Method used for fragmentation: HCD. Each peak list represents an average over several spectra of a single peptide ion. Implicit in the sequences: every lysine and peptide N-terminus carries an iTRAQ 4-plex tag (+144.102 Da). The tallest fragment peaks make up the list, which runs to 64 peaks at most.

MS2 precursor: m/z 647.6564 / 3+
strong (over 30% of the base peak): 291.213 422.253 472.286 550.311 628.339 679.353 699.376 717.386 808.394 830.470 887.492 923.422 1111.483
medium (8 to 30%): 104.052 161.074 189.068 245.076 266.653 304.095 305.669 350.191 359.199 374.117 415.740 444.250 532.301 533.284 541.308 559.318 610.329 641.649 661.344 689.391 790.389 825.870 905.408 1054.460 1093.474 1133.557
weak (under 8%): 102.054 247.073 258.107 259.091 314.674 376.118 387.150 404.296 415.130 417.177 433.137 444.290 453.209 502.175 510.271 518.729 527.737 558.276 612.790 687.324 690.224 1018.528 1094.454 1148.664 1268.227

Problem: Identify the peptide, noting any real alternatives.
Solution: DVLSSALGMDEEQMK, probability 99%

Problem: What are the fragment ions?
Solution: 102.054 is imm E; 104.052 is imm M; 161.074 is int. GM-CO; 189.068 is int. GM; 245.076 is int. DE; 247.073 is int. MD; 258.107 is int. EQ; 259.091 is int. EE; 291.213 is y1; 304.095 is int. GMD; 359.199 is b2; 374.117 is int. DEE; 376.118 is int. MDE; 387.150 is int. EEQ; 417.177 is int. LGMD; 422.253 is y2; 433.137 is int. GMDE; 444.290 is a3; 453.209 is y6-H2O^2; 472.286 is b3; 502.175 is int. DEEQ; 518.729 is y7-H2O^2; 527.737 is y7^2; 532.301 is y3-H2O; 533.284 is y3-NH3; 541.308 is b4-H2O; 550.311 is y3; 559.318 is b4; 612.790 is y9^2; 628.339 is b5-H2O; 641.649 is precursor-H2O^3; 661.344 is y4-H2O; 679.353 is y4; 689.391 is a6; 699.376 is b6-H2O; 717.386 is b6; 790.389 is y5-H2O; 808.394 is y5; 830.470 is b7; 887.492 is b8; 905.408 is y6-H2O; 923.422 is y6; 1018.528 is b9; 1054.460 is y7; 1093.474 is y8-H2O; 1094.454 is y8-NH3; 1111.483 is y8; 1133.557 is b10

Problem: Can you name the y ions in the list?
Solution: y1, y2, y3, y4, y5, y6, y7, y8 and y9.

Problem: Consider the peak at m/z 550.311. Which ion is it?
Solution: The ion observed at m/z 550.311 is y3. It represents the last 3 residues (QMK), charge 1+.